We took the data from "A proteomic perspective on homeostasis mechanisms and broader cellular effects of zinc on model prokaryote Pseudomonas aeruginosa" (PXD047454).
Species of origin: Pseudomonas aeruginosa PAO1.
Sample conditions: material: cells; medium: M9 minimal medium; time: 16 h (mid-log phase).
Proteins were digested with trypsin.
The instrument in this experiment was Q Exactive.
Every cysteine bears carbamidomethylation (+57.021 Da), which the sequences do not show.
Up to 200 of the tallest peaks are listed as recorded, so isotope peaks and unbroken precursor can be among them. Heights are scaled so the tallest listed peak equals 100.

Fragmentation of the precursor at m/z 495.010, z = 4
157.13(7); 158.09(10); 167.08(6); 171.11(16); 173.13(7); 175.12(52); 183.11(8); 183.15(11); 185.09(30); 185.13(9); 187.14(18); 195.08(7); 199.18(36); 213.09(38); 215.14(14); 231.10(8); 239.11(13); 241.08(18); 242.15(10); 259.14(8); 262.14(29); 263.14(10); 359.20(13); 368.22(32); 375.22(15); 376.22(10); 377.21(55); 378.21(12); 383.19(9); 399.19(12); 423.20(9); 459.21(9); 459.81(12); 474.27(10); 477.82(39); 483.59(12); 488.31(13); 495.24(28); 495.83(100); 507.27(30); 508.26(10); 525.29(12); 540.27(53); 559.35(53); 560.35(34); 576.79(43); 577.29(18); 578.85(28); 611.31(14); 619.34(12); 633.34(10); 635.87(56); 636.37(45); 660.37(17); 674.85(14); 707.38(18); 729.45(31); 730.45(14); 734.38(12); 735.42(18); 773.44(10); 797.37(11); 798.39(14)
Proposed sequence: LISRPGFHDELTAYTTR
Reliability: highly likely, 90%
Not ruled out: n/a
Modified residues: none | Molecular formula: C88H137N25O27 | Theoretical neutral mass: 1976.0116 Da | Species: Pseudomonas aeruginosa | Neutral mass: 1976.011 Da
Fragment assignments:
- y3, 377.21
- y4, 540.27
- y1, 175.12
- b10^2+, 576.79
- a2, 199.18
- b10^2+ M+1, 577.29
- b12-H2O^2+, 674.85
- y5, 611.31
- y3-H2O, 359.20
- y3 M+1, 378.21
- b11^2+, 633.34
- y1-NH3, 158.09
- y2-NH3, 259.14